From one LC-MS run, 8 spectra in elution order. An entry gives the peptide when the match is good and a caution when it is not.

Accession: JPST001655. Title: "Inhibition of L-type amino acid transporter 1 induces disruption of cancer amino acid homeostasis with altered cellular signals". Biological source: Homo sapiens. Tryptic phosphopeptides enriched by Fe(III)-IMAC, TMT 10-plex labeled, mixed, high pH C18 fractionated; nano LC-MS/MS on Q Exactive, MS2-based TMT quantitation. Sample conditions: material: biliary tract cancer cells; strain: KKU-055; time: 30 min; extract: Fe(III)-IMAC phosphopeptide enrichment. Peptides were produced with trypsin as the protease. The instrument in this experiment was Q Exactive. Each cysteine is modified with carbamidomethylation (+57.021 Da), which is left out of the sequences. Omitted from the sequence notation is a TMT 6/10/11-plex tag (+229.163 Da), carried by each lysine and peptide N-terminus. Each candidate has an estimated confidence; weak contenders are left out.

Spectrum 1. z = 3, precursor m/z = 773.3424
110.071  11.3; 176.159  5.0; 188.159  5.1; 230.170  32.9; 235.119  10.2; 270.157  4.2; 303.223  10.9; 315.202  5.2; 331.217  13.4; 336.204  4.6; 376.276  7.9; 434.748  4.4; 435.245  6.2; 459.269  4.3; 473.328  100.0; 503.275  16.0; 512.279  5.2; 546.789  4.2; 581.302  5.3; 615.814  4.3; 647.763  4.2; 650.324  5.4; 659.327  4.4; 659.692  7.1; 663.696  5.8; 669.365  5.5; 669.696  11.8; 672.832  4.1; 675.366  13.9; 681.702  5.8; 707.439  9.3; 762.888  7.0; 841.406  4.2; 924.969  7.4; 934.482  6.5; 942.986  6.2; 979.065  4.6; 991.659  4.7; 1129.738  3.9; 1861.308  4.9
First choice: TPSRQS[Phospho]HSSS[Phospho]S[Phospho]PHPK
Match confidence: uncertain, 40%
Other possibilities: TPSRQS[Phospho]HSS[Phospho]SS[Phospho]PHPK (outside chance, 30%); TPSRQS[Phospho]HSS[Phospho]S[Phospho]SPHPK (outside chance, 10%)
Fragment assignments (first sequence): 110.071 [immonium H] | 230.170 [intact tag] | 235.119 [PH internal] | 303.223 [a1] | 331.217 [b1] | 336.204 [b4++] | 376.276 [y1] | 434.748 [b6-H3PO4++] | 473.328 [y2] | 503.275 [b7-H3PO4++] | 546.789 [b8-H3PO4++] | 707.439 [y4]

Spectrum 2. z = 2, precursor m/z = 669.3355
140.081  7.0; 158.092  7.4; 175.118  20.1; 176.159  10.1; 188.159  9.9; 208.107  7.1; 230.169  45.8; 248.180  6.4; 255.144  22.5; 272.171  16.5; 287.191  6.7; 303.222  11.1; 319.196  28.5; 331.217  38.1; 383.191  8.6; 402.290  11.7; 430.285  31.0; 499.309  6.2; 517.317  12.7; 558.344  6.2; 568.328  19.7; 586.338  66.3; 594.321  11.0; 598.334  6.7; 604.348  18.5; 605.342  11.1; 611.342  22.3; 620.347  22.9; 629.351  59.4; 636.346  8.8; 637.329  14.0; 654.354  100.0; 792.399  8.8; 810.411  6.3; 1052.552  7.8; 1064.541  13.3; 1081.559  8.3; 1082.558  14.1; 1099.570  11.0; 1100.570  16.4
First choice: TVSS[Phospho]PPTSPR
Match confidence: favoured, 75%
Other possibilities: TVSSPPTS[Phospho]PR (outside chance, 20%)
Protein match: Signal recognition particle subunit SRP72 (SRP72, O76094)
Protein positions: 618-627
Fragment assignments (first sequence): 158.092 [y1-NH3] | 175.118 [y1] | 230.169 [intact tag] | 255.144 [y2-NH3] | 272.171 [y2] | 303.222 [a1] | 331.217 [b1] | 383.191 [PPTS internal] | 402.290 [a2] | 430.285 [b2] | 499.309 [b3-H2O] | 517.317 [b3] | 586.338 [b4-H3PO4] | 620.347 [p-H3PO4++] | 636.346 [y6-H2O] | 637.329 [y6-NH3] | 654.354 [y6] | 810.411 [y8-H3PO4]

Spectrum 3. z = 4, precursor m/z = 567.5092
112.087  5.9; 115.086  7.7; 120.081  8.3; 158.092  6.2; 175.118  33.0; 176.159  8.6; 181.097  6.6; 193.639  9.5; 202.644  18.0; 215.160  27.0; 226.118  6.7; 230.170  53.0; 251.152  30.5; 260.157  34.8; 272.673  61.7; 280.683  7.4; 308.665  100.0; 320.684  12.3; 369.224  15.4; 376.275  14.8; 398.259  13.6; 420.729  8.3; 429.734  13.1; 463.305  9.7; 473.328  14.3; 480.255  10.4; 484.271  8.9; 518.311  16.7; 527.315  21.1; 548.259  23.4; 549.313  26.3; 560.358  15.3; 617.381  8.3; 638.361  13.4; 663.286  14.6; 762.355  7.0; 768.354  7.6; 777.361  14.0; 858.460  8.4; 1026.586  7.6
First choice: RDN[Deamidated]S[Phospho]SFDKDDNQMR
Match confidence: favoured, 80%
Fragment assignments: 112.087 [immonium R-NH3] | 120.081 [immonium F] | 158.092 [y1-NH3] | 175.118 [y1] | 193.639 [b1++] | 230.170 [intact tag] | 251.152 [b2++] | 308.665 [b3++] | 484.271 [b2-NH3] | 548.259 [y4] | 663.286 [y5] | 777.361 [y11-H3PO4++]

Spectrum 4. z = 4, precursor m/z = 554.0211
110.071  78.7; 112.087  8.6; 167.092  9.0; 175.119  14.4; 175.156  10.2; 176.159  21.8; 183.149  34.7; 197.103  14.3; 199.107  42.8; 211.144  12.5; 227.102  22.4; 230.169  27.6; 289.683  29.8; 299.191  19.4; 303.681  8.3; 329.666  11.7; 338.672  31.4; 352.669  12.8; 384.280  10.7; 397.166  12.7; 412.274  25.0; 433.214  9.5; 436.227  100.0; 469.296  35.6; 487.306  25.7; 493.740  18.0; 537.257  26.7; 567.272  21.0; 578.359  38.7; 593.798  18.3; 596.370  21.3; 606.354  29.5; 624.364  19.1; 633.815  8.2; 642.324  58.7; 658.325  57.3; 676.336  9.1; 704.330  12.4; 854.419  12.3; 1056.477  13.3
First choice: S[Phospho]LGHPEPLSN[Deamidated]GRPQGNSR
Match confidence: probable, 90%
Modifications: phosphorylation on S1 and deamidation on N10
Calculated monoisotopic mass: 2212.0589 Da
Precursor mass error: -1.6 ppm
Intensity explained: 75%
Protein match: Presenilin-1 (PSEN1, P49768)
Protein positions: 43-60
Fragment assignments: 110.071 [immonium H] | 112.087 [immonium R-NH3] | 175.119 [y1] | 183.149 [PL-CO internal] | 199.107 [PE-CO internal] | 211.144 [PL internal] | 227.102 [PE internal] | 230.169 [intact tag] | 303.681 [b4-H3PO4++] | 329.666 [y6++] | 352.669 [b4++] | 397.166 [b1] | 412.274 [b2-H3PO4] | 433.214 [y4] | 436.227 [y8++] | 469.296 [b3-H3PO4] | 493.740 [y9++] | 537.257 [y10++] | 567.272 [b3] | 593.798 [y11++] | 606.354 [b4-H3PO4] | 633.815 [y12-NH3++] | 642.324 [y12++] | 658.325 [y6] | 676.336 [a4] | 704.330 [b4] | 854.419 [y8-NH3] | 1056.477 [y10-NH3]

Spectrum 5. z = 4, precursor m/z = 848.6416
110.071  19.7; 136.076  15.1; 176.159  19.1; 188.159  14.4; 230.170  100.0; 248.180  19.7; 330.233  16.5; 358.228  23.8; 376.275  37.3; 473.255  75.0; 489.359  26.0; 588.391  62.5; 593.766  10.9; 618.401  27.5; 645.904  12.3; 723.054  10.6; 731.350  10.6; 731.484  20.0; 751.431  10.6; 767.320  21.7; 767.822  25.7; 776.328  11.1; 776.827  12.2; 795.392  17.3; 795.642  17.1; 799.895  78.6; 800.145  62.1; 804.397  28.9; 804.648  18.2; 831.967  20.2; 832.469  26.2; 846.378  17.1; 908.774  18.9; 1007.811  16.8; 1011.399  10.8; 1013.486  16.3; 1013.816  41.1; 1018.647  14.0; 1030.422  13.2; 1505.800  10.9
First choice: QN[Deamidated]GS[Phospho]NDS[Phospho]DRYSDNEEDSKIELK
Match confidence: favoured, 80%
Fragment assignments: 136.076 [immonium Y] | 230.170 [intact tag] | 330.233 [a1] | 358.228 [b1] | 376.275 [y1] | 473.255 [b2] | 489.359 [y2] | 588.391 [y6++] | 618.401 [y3] | 645.904 [y7++] | 731.484 [y4] | 831.967 [y10++] | 832.469 [y10++ 13C]

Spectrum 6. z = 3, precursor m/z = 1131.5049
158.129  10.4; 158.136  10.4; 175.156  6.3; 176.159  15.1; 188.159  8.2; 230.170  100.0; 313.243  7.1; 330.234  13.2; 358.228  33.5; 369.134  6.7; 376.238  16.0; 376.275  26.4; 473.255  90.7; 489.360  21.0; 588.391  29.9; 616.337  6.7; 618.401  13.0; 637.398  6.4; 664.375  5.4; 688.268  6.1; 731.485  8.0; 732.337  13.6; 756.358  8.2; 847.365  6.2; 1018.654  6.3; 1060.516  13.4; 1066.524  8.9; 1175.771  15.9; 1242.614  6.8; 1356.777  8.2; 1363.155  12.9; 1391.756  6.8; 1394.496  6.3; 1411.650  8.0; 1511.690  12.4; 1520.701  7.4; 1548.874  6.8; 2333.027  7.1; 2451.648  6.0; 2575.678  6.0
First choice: QN[Deamidated]GSNDS[Phospho]DRY[Phospho]SDNEEDSKIELK with an M+1 precursor
Match confidence: probable, 90%
Modifications: deamidation on N2, phosphorylation on S7 and phosphorylation on Y10
Calculated monoisotopic mass: 3390.5110 Da
Intensity explained: 59%
Protein match: Lamina-associated polypeptide 2, isoforms beta/gamma (TMPO, P42167)
Protein positions: 174-195
Fragment assignments: 230.170 [intact tag] | 330.234 [a1] | 358.228 [b1] | 376.275 [y1] | 473.255 [b2] | 489.360 [y2] | 588.391 [y6++] | 618.401 [y3] | 731.485 [y4] | 1175.771 [y6] | 1548.874 [y9]

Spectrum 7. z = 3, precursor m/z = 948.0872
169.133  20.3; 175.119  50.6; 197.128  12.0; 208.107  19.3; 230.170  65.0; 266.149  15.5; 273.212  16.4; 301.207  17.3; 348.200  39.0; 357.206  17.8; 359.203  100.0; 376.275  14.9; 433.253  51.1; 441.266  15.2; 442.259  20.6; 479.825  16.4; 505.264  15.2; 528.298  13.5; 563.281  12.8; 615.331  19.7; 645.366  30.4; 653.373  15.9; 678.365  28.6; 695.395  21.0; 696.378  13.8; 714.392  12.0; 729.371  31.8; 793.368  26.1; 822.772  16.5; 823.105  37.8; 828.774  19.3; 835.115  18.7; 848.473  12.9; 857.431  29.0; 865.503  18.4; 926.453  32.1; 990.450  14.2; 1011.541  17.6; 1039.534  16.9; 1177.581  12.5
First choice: AGM[Oxidation]S[Phospho]SNQSISS[Phospho]PVLDAVPRT[Phospho]PSR
Match confidence: outside chance, 35%
Other possibilities: AGM[Oxidation]SS[Phospho]NQSISS[Phospho]PVLDAVPRT[Phospho]PSR (outside chance, 20%); AGM[Oxidation]S[Phospho]SNQSIS[Phospho]SPVLDAVPRT[Phospho]PSR (outside chance, 10%); AGM[Oxidation]SSNQS[Phospho]ISS[Phospho]PVLDAVPRT[Phospho]PSR (outside chance, 5%)
Fragment assignments (first sequence): 169.133 [PV-CO internal] | 175.119 [y1] | 197.128 [PV internal] | 230.170 [intact tag] | 273.212 [a1] | 301.207 [b1] | 348.200 [y6-H3PO4++] | 359.203 [y3] | 433.253 [y8-H3PO4++] | 441.266 [b3-CH4SO] | 505.264 [b3] | 645.366 [y12-H3PO4++] | 695.395 [y6-H3PO4] | 793.368 [y6] | 865.503 [y8-H3PO4] | 990.450 [b8-H3PO4]

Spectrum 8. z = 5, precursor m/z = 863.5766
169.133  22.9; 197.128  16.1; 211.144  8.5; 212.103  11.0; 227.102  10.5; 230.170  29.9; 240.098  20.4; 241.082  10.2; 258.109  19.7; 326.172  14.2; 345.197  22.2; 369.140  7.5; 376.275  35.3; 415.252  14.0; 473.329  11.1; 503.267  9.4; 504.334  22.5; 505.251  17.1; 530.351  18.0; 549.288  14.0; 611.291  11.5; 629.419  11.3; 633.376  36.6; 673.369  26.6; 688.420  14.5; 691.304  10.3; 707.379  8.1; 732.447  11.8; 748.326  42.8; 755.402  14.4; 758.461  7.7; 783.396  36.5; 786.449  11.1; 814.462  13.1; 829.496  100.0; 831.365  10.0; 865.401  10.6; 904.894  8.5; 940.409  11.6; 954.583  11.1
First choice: N[Deamidated]GFPHPEPDCNPS[Phospho]EAAS[Phospho]EESNSEIEQEIPVEQK
Match confidence: probable, 90%
Modifications: deamidation on N1, phosphorylation on S13 and phosphorylation on S17
Calculated monoisotopic mass: 4312.8438 Da
Precursor mass error: +0.6 ppm
Intensity explained: 74%
Protein match: Nucleolar RNA helicase 2 (DDX21, Q9NR30)
Protein positions: 152-184
Fragment assignments: 169.133 [PV-CO internal] | 197.128 [PV internal] | 211.144 [IP internal] | 212.103 [NP internal] | 227.102 [PE internal] | 230.170 [intact tag] | 240.098 [EQ-H2O internal] | 258.109 [EQ internal] | 326.172 [PVE internal] | 345.197 [b1] | 376.275 [y1] | 415.252 [y5++] | 504.334 [y2] | 505.251 [b7++] | 549.288 [b3] | 611.291 [b9++] | 633.376 [y3] | 691.304 [b10++] | 732.447 [y4] | 748.326 [b11++] | 755.402 [a5] | 783.396 [b5] | 829.496 [y5] | 831.365 [b13-H3PO4++]